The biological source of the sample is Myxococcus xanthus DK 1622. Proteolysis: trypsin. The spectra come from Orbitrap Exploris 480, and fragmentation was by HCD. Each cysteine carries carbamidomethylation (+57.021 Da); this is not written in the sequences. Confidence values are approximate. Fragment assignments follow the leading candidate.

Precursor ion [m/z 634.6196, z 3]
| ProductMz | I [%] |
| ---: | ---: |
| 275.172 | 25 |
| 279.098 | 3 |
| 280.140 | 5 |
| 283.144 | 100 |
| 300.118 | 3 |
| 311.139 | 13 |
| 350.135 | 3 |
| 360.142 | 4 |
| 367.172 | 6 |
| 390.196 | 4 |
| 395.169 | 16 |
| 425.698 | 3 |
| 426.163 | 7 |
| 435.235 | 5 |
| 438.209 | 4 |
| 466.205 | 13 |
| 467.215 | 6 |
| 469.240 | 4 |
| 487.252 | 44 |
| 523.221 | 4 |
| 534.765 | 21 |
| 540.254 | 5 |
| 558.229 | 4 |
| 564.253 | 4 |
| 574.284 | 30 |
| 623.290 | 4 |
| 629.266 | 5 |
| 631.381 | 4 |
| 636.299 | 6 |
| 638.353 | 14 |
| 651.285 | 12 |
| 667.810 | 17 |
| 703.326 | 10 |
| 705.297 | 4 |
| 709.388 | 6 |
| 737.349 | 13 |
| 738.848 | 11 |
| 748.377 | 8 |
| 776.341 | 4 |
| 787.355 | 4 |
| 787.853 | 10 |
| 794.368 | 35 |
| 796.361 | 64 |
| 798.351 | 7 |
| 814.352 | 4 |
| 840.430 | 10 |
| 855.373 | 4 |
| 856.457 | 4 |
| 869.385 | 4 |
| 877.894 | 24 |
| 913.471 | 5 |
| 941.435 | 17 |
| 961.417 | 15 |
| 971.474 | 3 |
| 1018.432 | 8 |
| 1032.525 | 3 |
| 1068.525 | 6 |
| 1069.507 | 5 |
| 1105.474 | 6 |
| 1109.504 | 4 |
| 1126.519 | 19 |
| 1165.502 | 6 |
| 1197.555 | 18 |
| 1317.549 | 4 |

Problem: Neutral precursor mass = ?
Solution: Computed: 1900.837 Da. Method: (m/z − 1.00728) × 3.

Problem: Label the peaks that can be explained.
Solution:
275.172 → y3
279.098 → int(YD)
280.140 → int(AAH)
283.144 → a2
300.118 → int(SPD)
311.139 → b2
350.135 → int(YDA)
390.196 → y4
395.169 → int(DAAH)
426.163 → b3
469.240 → y5-H2O
487.252 → y5
574.284 → y6
667.810 → y13²⁺
703.326 → y14²⁺
705.297 → b6
737.349 → y7
738.848 → y15²⁺
776.341 → b7
787.355 → y16-H2O²⁺
787.853 → y16-NH3²⁺
794.368 → y8
796.361 → y16²⁺
814.352 → b15²⁺
877.894 → y17²⁺
941.435 → y9
961.417 → b9
1069.507 → y10
1126.519 → y11
1165.502 → b11
1197.555 → y12

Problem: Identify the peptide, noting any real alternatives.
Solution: FYDAAHAGQFGYSPDAGK
Assignment confidence: 99%

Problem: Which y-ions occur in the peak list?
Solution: y3, y4, y5, y6, y7, y8, y9, y10, y11, y12, y13, y14, y15, y16 and y17.

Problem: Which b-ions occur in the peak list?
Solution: b2, b3, b6, b7, b9, b11 and b15.

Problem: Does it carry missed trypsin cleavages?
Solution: Missed sites: 0.

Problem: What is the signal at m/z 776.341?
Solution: Identity of m/z 776.341: b7 - the first 7 residues (FYDAAHA), charge 1+.